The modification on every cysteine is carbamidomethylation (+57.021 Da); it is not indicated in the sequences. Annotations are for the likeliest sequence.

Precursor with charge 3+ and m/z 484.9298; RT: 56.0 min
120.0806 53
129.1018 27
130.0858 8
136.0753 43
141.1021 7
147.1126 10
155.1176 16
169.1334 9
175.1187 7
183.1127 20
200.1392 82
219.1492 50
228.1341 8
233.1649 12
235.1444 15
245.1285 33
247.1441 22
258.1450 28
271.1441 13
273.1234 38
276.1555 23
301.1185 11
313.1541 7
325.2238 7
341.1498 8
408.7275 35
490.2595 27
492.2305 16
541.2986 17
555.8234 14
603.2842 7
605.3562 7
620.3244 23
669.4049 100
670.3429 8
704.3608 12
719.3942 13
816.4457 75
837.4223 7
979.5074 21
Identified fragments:
ion	m/z
imm(F)	120.08
y1-18	129.10
y1-17	130.09
imm(Y)	136.08
y1	147.11
a2	200.14
int. FV-28	219.15
b2	228.13
int. FV	247.14
y2-18	258.15
y2	276.16
int. PVK	325.22
y7^2	408.73
y8^2	490.26
y4	492.23
int. PVKTD	541.30
y5	620.32
int. PVKTDE	670.34
y6	719.39
y7	816.45
y8	979.51
Rank 1: NLFVYPVKTDEK 0.99
PTMs: none
Theoretical neutral mass: 1451.7660 Da
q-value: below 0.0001
Source protein: Rieske domain-containing protein (KIW84_025467, A0A9D5BDL3)
Protein's organism: Pisum sativum
Neutral mass: 1451.768 Da

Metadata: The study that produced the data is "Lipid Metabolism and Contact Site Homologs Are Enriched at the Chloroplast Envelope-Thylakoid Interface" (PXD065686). Sample source (organism): Lathyrus oleraceus. Protein cleavage by trypsin. MS instrument: Orbitrap Eclipse.